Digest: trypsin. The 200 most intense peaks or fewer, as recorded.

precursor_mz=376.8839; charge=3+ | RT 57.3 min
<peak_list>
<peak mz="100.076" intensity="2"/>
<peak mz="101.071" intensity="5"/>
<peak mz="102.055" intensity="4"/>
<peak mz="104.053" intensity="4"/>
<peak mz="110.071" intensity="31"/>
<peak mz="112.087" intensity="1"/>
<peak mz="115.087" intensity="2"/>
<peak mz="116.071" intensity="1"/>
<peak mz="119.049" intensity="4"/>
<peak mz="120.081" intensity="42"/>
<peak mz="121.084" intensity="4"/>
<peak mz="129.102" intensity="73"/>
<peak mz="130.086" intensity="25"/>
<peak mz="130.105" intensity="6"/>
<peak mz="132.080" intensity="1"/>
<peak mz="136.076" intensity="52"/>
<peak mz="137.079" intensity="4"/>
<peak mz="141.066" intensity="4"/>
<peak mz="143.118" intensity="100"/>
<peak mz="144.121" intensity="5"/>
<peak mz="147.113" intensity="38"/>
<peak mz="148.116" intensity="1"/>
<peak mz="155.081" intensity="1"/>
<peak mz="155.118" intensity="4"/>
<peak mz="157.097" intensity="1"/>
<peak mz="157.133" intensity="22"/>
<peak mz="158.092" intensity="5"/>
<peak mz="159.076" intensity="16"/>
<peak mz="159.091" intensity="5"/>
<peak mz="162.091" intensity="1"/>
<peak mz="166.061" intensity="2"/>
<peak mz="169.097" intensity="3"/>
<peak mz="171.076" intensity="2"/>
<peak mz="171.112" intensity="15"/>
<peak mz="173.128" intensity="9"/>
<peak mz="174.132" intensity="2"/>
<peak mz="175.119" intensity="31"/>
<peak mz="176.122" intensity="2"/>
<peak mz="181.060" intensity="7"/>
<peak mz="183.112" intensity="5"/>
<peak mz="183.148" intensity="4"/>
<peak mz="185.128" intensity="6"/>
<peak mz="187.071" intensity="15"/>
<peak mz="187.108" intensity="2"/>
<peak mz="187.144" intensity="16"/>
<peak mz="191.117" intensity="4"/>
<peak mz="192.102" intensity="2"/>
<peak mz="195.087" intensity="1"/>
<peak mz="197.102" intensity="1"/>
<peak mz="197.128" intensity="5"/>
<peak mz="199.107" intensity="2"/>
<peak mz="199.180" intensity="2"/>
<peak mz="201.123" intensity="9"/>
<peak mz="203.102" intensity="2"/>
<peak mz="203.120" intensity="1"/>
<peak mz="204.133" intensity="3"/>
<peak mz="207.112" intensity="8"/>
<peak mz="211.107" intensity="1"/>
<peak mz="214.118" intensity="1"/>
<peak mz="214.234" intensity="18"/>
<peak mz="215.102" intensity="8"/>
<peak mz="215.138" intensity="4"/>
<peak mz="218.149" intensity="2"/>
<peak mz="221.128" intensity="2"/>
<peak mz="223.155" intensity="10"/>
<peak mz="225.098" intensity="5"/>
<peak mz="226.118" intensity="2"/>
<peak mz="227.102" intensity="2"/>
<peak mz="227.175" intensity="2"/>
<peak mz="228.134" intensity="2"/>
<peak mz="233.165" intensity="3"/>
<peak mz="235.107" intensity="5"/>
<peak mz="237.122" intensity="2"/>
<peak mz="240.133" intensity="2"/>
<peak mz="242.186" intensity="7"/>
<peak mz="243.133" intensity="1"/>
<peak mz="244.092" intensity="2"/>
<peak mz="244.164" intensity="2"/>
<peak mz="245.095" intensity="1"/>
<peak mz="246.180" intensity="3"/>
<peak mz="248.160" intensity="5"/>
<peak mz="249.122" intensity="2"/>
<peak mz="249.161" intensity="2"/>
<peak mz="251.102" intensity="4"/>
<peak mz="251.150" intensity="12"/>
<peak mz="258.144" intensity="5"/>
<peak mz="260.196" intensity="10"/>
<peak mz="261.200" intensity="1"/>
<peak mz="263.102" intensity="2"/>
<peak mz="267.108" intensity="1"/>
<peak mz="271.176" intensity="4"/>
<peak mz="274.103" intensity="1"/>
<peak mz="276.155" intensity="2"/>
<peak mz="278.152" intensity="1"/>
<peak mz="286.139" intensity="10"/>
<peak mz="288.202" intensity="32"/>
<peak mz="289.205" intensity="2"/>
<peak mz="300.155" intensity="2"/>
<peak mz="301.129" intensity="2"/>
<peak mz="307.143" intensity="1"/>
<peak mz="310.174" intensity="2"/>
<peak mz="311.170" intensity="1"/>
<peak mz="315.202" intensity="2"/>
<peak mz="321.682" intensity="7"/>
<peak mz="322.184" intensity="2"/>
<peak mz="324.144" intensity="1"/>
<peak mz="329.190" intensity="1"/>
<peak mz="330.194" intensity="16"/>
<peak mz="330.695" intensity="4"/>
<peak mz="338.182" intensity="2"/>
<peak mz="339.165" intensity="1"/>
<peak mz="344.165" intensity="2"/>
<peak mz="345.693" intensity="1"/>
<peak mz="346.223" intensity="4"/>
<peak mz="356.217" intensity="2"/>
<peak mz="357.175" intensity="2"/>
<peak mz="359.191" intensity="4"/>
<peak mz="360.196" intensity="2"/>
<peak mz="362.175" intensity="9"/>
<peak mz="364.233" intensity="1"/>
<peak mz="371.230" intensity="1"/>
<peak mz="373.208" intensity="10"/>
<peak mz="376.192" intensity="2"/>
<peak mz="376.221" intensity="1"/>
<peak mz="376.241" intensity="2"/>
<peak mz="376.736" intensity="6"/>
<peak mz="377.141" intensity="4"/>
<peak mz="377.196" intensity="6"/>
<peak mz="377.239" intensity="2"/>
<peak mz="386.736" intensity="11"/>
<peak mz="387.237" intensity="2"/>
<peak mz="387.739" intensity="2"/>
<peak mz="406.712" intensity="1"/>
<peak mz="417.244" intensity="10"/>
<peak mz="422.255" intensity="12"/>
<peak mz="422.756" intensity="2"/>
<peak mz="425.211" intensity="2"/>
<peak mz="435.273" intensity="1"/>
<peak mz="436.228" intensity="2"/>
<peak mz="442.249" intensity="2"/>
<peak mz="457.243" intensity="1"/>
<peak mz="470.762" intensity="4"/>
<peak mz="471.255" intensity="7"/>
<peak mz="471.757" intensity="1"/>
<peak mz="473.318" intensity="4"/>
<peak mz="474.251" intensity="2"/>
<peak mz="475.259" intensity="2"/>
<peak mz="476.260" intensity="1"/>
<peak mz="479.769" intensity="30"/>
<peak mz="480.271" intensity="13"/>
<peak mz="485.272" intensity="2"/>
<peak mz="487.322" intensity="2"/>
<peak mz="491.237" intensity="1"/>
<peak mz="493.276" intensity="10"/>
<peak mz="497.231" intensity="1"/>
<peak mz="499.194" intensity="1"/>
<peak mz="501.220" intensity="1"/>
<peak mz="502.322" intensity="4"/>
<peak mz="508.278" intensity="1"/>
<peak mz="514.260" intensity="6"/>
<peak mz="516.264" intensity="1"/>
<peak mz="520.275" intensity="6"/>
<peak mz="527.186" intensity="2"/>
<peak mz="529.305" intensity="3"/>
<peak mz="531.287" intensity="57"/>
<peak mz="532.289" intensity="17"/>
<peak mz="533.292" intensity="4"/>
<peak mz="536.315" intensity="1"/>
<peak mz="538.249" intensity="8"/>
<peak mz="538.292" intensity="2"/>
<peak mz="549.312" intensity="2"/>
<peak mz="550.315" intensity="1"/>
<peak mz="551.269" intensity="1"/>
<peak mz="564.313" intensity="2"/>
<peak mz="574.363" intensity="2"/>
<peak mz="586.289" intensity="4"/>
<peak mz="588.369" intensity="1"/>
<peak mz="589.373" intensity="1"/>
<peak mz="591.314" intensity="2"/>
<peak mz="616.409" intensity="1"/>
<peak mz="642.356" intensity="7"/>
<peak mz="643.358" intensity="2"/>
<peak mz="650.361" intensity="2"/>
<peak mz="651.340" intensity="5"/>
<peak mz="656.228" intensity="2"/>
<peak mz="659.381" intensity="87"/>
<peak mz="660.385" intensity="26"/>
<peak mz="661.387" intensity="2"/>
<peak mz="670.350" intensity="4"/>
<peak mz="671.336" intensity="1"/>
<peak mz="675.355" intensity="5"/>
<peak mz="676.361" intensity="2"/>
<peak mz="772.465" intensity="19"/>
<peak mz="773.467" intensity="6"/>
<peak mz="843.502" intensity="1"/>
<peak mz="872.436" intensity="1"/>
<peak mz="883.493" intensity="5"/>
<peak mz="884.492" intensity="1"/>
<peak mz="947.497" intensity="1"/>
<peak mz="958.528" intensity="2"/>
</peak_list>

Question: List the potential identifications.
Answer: AVDAIKNELR
Certainty: 0.99

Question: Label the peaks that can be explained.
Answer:
102.055: immonium E
112.087: immonium R-NH3
143.118: a2
144.121: a2 13C
157.133: int(AI-CO)
158.092: y1-NH3
159.076: int(DA-CO)
171.112: b2
175.119: y1
176.122: y1 13C
185.128: int(AI)
187.071: int(DA)
187.108: int(VD-CO)
215.102: int(VD)
215.138: int(EL-CO)
242.186: int(IK)
243.133: int(EL)
244.092: int(NE)
258.144: a3
271.176: y2-NH3
286.139: b3
288.202: y2
289.205: y2 13C
300.155: int(DAI)
321.682: y5-NH3++
322.184: y5-NH3++ 13C
330.194: y5++
330.695: y5++ 13C
339.165: b4-H2O
357.175: b4
386.736: y6++
387.237: y6++ 13C
387.739: y6++ 13C2
417.244: y3
422.255: y7++
422.756: y7++ 13C
470.762: y8-H2O++
471.255: y8-NH3++
471.757: y8-NH3++ 13C
479.769: y8++
480.271: y8++ 13C
485.272: int(IKNE)
514.260: y4-NH3
529.305: y9++
531.287: y4
532.289: y4 13C
533.292: y4 13C2
642.356: y5-NH3
643.358: y5-NH3 13C
659.381: y5
660.385: y5 13C
661.387: y5 13C2
772.465: y6
773.467: y6 13C
843.502: y7
958.528: y8

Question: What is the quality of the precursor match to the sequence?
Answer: The error is 0.0 ppm relative to the theoretical m/z of 376.8839.